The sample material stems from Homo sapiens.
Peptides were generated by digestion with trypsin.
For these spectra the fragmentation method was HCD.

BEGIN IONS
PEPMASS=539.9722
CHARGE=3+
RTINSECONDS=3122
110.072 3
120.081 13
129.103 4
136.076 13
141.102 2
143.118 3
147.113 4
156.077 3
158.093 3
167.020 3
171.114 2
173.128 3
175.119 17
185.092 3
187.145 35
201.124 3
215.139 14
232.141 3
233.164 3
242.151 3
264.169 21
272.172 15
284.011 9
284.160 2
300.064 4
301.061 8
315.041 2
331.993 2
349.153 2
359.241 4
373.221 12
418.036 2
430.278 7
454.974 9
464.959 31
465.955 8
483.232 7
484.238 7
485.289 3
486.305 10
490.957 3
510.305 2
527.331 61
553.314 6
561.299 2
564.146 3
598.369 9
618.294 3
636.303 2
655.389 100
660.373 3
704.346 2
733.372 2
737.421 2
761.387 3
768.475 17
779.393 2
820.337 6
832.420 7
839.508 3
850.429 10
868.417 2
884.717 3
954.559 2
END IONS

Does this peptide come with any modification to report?
No.

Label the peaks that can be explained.
175.119: y1+ +R
359.241: y3+ +LA
430.278: y4+ +A
527.331: y5+ +P
264.169: y5++
598.369: y6+ +A
655.389: y7+ +G
768.475: y8+ +L
839.508: y9+ +A
215.139: b2+ +TL
779.393: b7+
850.429: b8+ +A
158.093: y1-NH3+
510.305: y5-NH3+
284.160: b3-H2O+
761.387: b7-H2O+
832.420: b8-H2O+
187.145: a2+
143.118: internal LG-CO
171.114: internal LG
173.128: internal LS-CO
201.124: internal LS
242.151: internal ALG
349.153: internal YNA
136.076: Imm-Y

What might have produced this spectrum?
TLSLSYNALGAPALAR
P(correct): 99%